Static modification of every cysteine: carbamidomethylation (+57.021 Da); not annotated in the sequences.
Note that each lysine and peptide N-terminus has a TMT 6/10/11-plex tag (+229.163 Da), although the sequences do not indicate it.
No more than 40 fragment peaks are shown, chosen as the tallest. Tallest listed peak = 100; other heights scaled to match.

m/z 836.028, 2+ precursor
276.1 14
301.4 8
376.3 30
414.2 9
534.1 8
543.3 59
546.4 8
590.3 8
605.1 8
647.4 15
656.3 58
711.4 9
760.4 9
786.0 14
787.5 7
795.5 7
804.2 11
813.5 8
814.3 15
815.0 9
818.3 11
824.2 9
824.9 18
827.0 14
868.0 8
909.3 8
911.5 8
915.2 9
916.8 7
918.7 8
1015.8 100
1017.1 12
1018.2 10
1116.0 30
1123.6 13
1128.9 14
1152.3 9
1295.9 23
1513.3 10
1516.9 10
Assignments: 376.3 [y1], 546.4 [y3], 647.4 [y4], 760.4 [y5], 918.7 [y7], 1015.8 [y8], 1128.9 [y9], 301.4 [b1], 414.2 [b2], 543.3 [b3], 656.3 [b4], 911.5 [b7], 1295.9 [b11], 813.5 [y6-H2O], 827.0 [p-H2O++]
Interpretation: ALEIPSAITGIK, probability 99%
PTMs: only the fixed ones; Calculated monoisotopic mass: 1670.0384 Da; Cleavages seen: 9 of 11; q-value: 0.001; Source protein: Trehalase (PAPYR_6111, A0ABQ8UFV5); Observed mass: 1670.041 Da; Residues whose order the peaks leave open: S6-A7, G10-I11

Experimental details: The sample is from Paratrimastix pyriformis. Sample details: material: cells; tmt channels: differential centrifugation subcellular fractions (LOPIT). The protein sample was treated with trypsin for digestion. The peptide ions were fragmented by CID; the mass spectrometer was Orbitrap Fusion. Fragment m/z values are accurate only to about 0.5.